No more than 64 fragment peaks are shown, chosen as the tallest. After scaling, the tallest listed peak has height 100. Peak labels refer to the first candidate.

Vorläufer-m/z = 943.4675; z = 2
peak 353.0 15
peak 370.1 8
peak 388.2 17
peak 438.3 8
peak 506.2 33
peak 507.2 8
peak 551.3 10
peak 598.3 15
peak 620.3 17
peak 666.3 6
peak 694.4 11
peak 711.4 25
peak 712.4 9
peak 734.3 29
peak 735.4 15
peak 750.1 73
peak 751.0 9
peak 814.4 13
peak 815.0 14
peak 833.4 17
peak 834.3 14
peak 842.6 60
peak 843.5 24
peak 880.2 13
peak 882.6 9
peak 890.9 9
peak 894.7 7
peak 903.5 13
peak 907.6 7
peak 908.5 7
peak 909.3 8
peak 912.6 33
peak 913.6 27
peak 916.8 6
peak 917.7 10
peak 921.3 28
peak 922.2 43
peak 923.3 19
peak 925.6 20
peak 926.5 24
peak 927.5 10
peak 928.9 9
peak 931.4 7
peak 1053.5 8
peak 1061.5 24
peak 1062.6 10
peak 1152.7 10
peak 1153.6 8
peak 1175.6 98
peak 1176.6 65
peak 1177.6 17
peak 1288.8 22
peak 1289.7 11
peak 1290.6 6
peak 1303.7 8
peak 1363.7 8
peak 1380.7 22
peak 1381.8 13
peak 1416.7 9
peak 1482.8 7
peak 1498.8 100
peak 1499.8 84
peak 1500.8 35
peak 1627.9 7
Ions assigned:
| m/z | ion |
|---|---|
| 1498.8 | y13 |
| 1175.6 | y10 |
| 1499.8 | y13 13C |
| 750.1 | y13++ |
| 1176.6 | y10 13C |
| 506.2 | y4 |
| 734.3 | y6 |
| 711.4 | b6 |
| 1061.5 | y9 |
| 1288.8 | y11 |
| 1380.7 | b12 |
| 620.3 | y5 |
| 388.2 | b3 |
| 833.4 | y7 |
| 598.3 | b5 |
| 735.4 | y6 13C |
| 1381.8 | b12 13C |
| 814.4 | y14++ |
| 694.4 | b6-NH3 |
| 1289.7 | y11 13C |
| 1152.7 | b10 |
| 1062.6 | y9 13C |
| 712.4 | b6 13C |
| 1363.7 | b12-NH3 |
| 370.1 | b3-H2O |
| 507.2 | y4 13C |
| 1053.5 | b9 |
| 1153.6 | b10 13C |
| 1627.9 | y14 |
| 931.4 | y8-NH3 |
Sequences that fit:
1. [+57.0215]-NSEPLINLDVNNPDFK	70%
Neutral mass: 1884.920 Da

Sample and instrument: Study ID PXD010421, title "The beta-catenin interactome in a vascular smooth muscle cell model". Organism: Rattus norvegicus. Recorded for this sample: strain: A10 (ATCC CRL-1476); material: aortic vascular smooth muscle cells; medium: high glucose DMEM with 10% fetal bovine serum; treatment: rabbit serum control pull-down; extract: immunoprecipitate eluate. Digested with trypsin. Spectra were recorded on LTQ Orbitrap Elite using CID fragmentation. Fragment tolerance: 0.5 m/z.